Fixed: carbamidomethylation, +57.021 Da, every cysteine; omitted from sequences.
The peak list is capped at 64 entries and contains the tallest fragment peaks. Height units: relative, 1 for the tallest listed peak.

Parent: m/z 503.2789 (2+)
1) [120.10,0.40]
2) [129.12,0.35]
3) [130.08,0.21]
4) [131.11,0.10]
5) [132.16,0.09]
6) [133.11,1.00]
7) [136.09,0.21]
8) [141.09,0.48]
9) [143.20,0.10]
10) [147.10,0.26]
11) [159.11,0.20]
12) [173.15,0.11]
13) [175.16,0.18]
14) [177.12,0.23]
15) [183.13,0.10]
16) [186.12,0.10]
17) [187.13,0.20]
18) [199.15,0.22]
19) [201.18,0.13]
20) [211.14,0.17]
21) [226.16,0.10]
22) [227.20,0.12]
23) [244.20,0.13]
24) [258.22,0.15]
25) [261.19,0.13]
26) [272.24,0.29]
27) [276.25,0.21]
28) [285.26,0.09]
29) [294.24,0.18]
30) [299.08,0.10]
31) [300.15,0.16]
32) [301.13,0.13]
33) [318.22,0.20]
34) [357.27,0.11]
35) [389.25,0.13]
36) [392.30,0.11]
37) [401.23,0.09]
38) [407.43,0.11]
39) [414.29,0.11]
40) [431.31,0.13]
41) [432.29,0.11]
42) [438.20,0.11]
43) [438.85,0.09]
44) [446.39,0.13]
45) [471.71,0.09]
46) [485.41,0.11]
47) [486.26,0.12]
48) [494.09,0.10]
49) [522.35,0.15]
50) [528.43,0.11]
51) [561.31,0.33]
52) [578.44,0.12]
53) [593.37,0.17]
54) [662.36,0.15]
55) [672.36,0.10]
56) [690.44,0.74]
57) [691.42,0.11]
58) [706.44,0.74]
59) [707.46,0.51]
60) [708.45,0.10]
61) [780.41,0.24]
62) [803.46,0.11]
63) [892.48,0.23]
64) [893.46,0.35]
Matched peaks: y(1) +K (147.10) | y(2) +N (261.19) | y(3) +G (318.22) | y(4) +L (431.31) | y(5) +F (578.44) | y(7) +GA (706.44) | y(8) +W (892.48) | b(2) +IW (300.15) | b(3) +G (357.27) | y(1)-H2O (129.12) | y(4)-NH3 (414.29) | a(2) (272.24) | F immonium (120.10) | W immonium (159.11)
Top hit: IWGAFLGNK
Match confidence: 0.99
Error: -1.1 ppm | Matched intensity: 27% | Protein: Glutathione S-transferase omega (A0A913Y1N5) | Protein's organism: Exaiptasia diaphana | Neutral mass: 1004.543 Da | Order not fixed by the main ion series: none

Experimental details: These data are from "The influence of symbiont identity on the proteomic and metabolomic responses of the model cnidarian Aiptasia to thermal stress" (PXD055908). In terms of species, the sample is from Exaiptasia diaphana. The digesting enzyme was trypsin. Measured on Orbitrap Fusion Lumos (HCD). Expect fragment mass errors of up to 0.5 m/z.